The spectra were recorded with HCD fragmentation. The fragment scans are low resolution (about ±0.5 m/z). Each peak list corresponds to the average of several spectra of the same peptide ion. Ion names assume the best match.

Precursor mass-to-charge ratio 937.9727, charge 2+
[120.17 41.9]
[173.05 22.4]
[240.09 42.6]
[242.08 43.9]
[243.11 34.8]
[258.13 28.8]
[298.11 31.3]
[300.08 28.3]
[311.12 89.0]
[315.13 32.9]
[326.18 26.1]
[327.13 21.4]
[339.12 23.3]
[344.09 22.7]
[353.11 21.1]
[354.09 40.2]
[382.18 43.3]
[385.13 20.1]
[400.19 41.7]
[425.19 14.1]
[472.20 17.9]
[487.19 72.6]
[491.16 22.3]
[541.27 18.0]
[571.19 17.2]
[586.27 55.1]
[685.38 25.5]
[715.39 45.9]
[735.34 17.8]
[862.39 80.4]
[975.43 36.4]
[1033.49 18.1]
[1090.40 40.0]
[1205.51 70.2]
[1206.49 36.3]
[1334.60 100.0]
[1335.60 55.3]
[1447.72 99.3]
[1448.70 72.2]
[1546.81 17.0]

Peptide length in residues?
A total of 17 residues.

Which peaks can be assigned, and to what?
m/z 120.17: immonium F
m/z 242.08: b3
m/z 311.12: b4-H2O
m/z 354.09: y3-H2O
m/z 400.19: a5
m/z 487.19: y4
m/z 541.27: b6
m/z 586.27: y5
m/z 715.39: y6
m/z 862.39: y7
m/z 975.43: y8
m/z 1090.40: y9
m/z 1205.51: y10
m/z 1206.49: y10 isotope
m/z 1334.60: y11
m/z 1335.60: y11 isotope
m/z 1447.72: y12
m/z 1448.70: y12 isotope
m/z 1546.81: y13

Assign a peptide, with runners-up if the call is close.
1. AGLSVLEDDIFEVDQPK (very strong)